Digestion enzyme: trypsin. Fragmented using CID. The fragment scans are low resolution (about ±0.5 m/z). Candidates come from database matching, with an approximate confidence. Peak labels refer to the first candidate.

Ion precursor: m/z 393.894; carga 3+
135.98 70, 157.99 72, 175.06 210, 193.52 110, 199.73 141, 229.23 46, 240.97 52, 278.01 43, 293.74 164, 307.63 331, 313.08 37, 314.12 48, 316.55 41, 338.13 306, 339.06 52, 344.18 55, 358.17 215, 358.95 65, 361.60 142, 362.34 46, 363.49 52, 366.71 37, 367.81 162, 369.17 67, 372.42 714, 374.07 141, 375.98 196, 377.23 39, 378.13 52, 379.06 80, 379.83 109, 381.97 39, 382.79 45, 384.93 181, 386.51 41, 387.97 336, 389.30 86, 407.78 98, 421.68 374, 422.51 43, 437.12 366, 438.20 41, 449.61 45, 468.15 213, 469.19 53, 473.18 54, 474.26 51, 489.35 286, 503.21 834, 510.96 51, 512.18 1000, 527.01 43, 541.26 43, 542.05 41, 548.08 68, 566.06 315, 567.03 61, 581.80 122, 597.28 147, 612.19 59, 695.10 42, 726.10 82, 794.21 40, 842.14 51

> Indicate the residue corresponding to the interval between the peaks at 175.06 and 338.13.
The gap is 163.07, which matches tyrosine (Y), residue mass 163.06.

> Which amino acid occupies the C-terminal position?
Residue: arginine (R).

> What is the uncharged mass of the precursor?
Multiplying (m/z − 1.00728) by 3 gives a neutral mass of 1178.660 Da.

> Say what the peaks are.
y1 +R = 175.06 | y2 +Y = 338.13 | y3 +V = 437.12 | y4 +E = 566.06 | y6 +VE = 794.21 | b1^2+ +[TMT6plex]-R = 193.52 | b3^2+ +VE = 307.63 | b4^2+ +E = 372.42 | b5^2+ +V = 421.68 | b6^2+ +Y = 503.21 | y1-NH3 = 157.99 | b2-NH3 = 468.15 | b3-NH3 = 597.28 | a1 = 358.17 | prec-H2O^3+ = 387.97 | Y immonium = 135.98 | y3 13C = 438.20 | b2-NH3 13C = 469.19 | y4 13C = 567.03

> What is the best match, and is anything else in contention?
[TMT6plex]-RVEEVYR (near certain)

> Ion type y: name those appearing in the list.
y1, y2, y3, y4 and y6.